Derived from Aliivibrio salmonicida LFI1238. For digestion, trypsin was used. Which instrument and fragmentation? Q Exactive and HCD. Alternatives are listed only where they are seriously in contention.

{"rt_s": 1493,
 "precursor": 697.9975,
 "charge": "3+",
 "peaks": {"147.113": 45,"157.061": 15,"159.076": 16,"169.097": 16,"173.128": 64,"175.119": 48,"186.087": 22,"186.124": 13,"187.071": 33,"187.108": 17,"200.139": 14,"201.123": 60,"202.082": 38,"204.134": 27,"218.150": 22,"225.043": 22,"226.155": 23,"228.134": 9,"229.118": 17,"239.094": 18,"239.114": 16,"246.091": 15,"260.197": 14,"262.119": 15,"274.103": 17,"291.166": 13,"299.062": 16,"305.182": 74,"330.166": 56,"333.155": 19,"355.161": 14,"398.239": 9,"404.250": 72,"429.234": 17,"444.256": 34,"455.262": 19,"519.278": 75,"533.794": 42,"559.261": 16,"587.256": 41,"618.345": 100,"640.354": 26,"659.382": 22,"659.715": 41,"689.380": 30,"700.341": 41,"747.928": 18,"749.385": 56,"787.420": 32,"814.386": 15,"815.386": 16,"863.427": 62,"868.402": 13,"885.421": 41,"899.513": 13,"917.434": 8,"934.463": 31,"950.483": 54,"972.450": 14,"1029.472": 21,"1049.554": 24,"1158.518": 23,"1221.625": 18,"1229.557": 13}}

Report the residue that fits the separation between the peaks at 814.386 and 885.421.
Between the peaks lies a gap of 71.035, matching alanine (A), for which the residue mass is 71.037.

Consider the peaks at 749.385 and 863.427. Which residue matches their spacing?
Gap of 114.042 observed, consistent with residue mass 114.043 for asparagine (N).

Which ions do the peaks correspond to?
y1	147.113
y2	218.150
y3	305.182
y4	404.250
y5	519.278
y6	618.345
y7	749.385
y8	863.427
y9	934.463
b2	202.082
b5	587.256
b6	700.341
b7	814.386
b8	885.421
b9	972.450
b10	1029.472
b11	1158.518
b12	1229.557
y2-H2O	200.139
y2-NH3	201.123
y9-NH3	917.434
b8-NH3	868.402
a5	559.261
int. AS	159.076
int. VS-H2O	169.097
int. NA	186.087
int. GE	187.071
int. VS	187.108
int. IN	228.134
int. TH	239.114
int. NM	246.091
int. NF	262.119
int. SGE	274.103
b7 M+1	815.386

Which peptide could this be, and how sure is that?
SNFTHINASGEANMVDVSAK
Estimated confidence: 0.99
Probably co-isolated: SLEVYFGRPTAR, 2+, precursor 698.37. Ions: y1 175.119, b3 330.166, b4 429.234, y4 444.256, b11 1221.625